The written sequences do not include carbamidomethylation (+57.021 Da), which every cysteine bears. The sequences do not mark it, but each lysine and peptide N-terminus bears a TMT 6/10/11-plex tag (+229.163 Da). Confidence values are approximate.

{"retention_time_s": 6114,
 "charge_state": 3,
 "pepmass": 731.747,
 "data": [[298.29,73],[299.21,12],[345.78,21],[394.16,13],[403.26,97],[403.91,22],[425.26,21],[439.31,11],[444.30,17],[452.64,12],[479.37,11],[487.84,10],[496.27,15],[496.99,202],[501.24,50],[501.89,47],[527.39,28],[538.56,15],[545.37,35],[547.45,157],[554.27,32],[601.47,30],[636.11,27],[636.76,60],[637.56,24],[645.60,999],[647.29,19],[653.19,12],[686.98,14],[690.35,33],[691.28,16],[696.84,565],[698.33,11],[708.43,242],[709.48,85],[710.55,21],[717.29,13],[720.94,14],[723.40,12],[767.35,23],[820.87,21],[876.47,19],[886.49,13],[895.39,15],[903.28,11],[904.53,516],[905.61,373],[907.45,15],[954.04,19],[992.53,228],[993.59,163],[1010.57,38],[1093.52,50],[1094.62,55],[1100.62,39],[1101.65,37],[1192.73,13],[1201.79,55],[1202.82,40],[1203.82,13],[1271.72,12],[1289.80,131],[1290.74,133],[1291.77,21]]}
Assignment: TLTYPVPVTPQNVEHLR
Confidence: 99%
PTMs: only the fixed ones
Molecular formula: C97[13C]4H162N25[15N]O28
Monoisotopic mass: 2192.2156 Da
Intensity explained: 72%
Bond coverage: 9 of 16
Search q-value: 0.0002
Protein's organism: Paratrimastix pyriformis
Measured neutral mass: 2192.219 Da
Order taken from the database: T1-T3, P7-V8, P10-Q11, N12-V13, H15-R17
Interpreted peaks: 645.60 (y11++) | 904.53 (b6) | 905.61 (b6 isotope) | 708.43 (b4) | 992.53 (y8) | 496.99 (y8++) | 993.59 (y8 isotope) | 547.45 (y9++) | 1290.74 (y11 isotope) | 1289.80 (y11) | 403.26 (b5++) | 709.48 (b4 isotope) | 1201.79 (b9) | 1093.52 (y9) | 1202.82 (b9 isotope) | 1100.62 (b8) | 545.37 (b3) | 690.35 (b4-H2O) | 554.27 (y4) | 601.47 (b9++) | 527.39 (b3-H2O) | 767.35 (y6) | 425.26 (y3) | 691.28 (b4-H2O isotope)

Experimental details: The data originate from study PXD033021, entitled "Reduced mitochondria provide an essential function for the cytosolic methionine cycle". The analysed material came from Paratrimastix pyriformis. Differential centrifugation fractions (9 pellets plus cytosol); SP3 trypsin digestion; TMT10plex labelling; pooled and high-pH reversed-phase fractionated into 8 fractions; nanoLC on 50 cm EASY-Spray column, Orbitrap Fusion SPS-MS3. The sample: material: cells; tmt channels: differential centrifugation subcellular fractions (LOPIT). Proteins were cut into peptides with trypsin. Mass spectrometer: Orbitrap Fusion. Fragmentation method: CID. Fragment masses are of low resolution, good to about 0.5 m/z.